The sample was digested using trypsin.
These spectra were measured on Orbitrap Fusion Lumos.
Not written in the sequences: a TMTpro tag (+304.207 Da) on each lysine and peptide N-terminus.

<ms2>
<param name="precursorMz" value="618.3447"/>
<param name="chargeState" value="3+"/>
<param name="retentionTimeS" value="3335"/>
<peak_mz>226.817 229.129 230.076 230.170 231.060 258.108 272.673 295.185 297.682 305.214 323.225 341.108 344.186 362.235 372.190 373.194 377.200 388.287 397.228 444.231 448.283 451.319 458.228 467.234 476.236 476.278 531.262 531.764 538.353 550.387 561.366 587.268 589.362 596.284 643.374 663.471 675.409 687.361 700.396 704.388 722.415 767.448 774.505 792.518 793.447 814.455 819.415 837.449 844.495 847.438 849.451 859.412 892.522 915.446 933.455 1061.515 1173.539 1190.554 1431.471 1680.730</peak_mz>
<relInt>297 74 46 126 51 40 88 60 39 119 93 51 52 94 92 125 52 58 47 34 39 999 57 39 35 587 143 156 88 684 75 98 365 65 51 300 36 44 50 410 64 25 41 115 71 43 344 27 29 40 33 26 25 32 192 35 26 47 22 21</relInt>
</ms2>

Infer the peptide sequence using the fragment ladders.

The 3+ precursor at m/z 618.3447 corresponds to a neutral mass of 1852.012 Da.

Stepping through the y ions from the C-terminus, beginning from water plus a proton (19.018):
y1 451.319: +432.301 = K(+304.21)
y2 550.387: +99.068 = V
y3 663.471: +113.084 = L/I
y4 792.518: +129.047 = E
Taking the last y ion from MH+ leaves 1060.50 = a gap (residues unknown)

b-ion ladder, read starting at the N-terminus, from a single proton (1.007):
b1 362.235: +361.228 = G with the terminal +304.21
b2 476.278: +114.043 = N
b3 589.362: +113.084 = L/I
b4 704.388: +115.026 = D
b5 819.415: +115.027 = maybe D
b6 933.455: +114.040 = N
b7 1061.515: +128.060 = Q
b8 1190.554: +129.039 = E
Difference between MH+ less water and the last b ion: 644.45 = a gap (residues unknown)

Reading, N- to C-terminus: GNLD<gap 115.027>NQELVK (unresolved stretches are given as masses). Leu and Ile weigh the same, so both are written L.

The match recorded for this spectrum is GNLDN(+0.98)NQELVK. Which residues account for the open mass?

115.027 Da is N(+0.98), whose residues add up to 115.027.
Total: 1852.019 Da calculated, 1852.012 Da from the precursor.

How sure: 0.98
Fragment ions: 451.319: y1; 550.387: y2; 663.471: y3; 792.518: y4; 362.235: b1; 476.278: b2; 589.362: b3; 704.388: b4; 819.415: b5; 933.455: b6; 1061.515: b7; 1190.554: b8; 774.505: y4-H2O; 687.361: b4-NH3; 915.446: b6-H2O; 1173.539: b8-NH3; 448.283: a2; 561.366: a3; 230.076: int N(+0.98)N; 231.060: int DN(+0.98); 258.108: int QE; 305.214: intact tag